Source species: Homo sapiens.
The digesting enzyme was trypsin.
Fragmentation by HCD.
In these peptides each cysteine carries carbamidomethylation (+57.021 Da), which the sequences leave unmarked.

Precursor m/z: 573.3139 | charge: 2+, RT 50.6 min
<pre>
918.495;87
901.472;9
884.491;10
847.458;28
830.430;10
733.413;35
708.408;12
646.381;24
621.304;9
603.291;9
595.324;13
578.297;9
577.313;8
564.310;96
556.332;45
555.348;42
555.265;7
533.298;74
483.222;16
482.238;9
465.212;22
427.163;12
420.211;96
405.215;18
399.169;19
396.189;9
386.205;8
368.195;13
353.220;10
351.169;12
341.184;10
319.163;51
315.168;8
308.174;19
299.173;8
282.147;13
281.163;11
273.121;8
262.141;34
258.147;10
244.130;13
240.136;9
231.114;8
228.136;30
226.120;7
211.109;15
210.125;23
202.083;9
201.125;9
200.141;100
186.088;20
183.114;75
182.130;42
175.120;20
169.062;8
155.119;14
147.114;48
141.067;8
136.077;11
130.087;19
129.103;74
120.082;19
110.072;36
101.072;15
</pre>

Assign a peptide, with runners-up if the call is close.
QVANSIITGN[+0.9840]K [high]

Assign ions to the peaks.
101.072  a1+
129.103  y1-H2O+
130.087  y1-NH3+
147.114  y1+
183.114  internal SI-H2O
186.088  internal AN
200.141  a2+
201.125  internal SI
202.083  internal NS
210.125  b2-H2O+
211.109  b2-NH3+
228.136  b2+
244.130  y2-H2O+
258.147  y5-H2O++
262.141  y2+
273.121  internal ANS
281.163  b3-H2O+
282.147  b3-NH3+
299.173  b3+
315.168  internal NSI
319.163  y3+
386.205  internal ANSI
396.189  b4-NH3+
420.211  y4+
482.238  b5-H2O+
483.222  b5-NH3+
533.298  y5+
564.310  precursor-H2O++
595.324  b6-H2O+
646.381  y6+
708.408  b7-H2O+
733.413  y7+
830.430  y8-NH3+
847.458  y8+
884.491  b9+
901.472  y9-NH3+
918.495  y9+